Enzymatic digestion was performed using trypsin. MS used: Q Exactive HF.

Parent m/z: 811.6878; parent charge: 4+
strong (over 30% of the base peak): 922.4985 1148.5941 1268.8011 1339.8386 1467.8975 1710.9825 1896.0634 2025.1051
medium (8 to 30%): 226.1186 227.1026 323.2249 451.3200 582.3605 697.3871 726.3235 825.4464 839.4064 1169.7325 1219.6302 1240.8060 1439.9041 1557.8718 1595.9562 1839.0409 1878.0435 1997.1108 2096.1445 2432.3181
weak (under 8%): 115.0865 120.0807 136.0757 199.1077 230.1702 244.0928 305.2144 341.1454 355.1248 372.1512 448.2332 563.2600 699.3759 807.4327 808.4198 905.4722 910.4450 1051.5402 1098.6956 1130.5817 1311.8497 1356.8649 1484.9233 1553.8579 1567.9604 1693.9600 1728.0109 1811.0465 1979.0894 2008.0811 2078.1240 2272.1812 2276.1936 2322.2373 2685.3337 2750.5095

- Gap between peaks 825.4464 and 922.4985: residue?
  For a gap of 97.0521, the match is proline (P), with residue mass 97.0528.

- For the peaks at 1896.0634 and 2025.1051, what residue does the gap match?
  The gap is 129.0417, which matches glutamate (E), residue mass 129.0426.

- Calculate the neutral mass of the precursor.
  In daltons, 3242.722, from (m/z − 1.00728) × 4.

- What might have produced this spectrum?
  {"[TMTpro]-VLRPQVTAVAQQN[Deamidated]QGEAPEPQDMK[TMTpro]": "95%"}

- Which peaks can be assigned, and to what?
  451.3200 (y1 +K[TMTpro]); 582.3605 (y2 +M); 697.3871 (y3 +D); 825.4464 (y4 +Q); 922.4985 (y5 +P); 1051.5402 (y6 +E); 1148.5941 (y7 +P); 1219.6302 (y8 +A); 1098.6956 (b7); 1169.7325 (b8 +A); 1268.8011 (b9 +V); 1339.8386 (b10 +A); 1467.8975 (b11 +Q); 1595.9562 (b12 +Q); 1710.9825 (b13 +N[Deamidated]); 1839.0409 (b14 +Q); 1896.0634 (b15 +G); 2025.1051 (b16 +E); 2096.1445 (b17 +A); 2322.2373 (b19 +PE); 808.4198 (y4-NH3); 905.4722 (y5-NH3); 1130.5817 (y7-H2O); 1693.9600 (b13-NH3); 1878.0435 (b15-H2O); 2008.0811 (b16-NH3); 2078.1240 (b17-H2O); 1240.8060 (a9); 1311.8497 (a10); 1439.9041 (a11); 1567.9604 (a12); 1811.0465 (a14); 1997.1108 (a16); 807.4327 (precursor-NH3++++); 199.1077 (internal-PE-CO); 226.1186 (internal-PQ); 227.1026 (internal-PE); 244.0928 (internal-QN[Deamidated]); 341.1454 (internal-PQD); 372.1512 (internal-QQN[Deamidated]); 305.2144 (tag ion)

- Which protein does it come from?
  Cytoplasmic dynein 1 heavy chain 1 (Dync1h1, P38650), residues 481 to 504; the same sequence is also encoded elsewhere (other genes: 1).

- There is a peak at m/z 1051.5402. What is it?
  m/z 1051.5402 is assigned as y6, that is, the last 6 residues (EPQDMK), charge 1+.

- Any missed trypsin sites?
  No, none.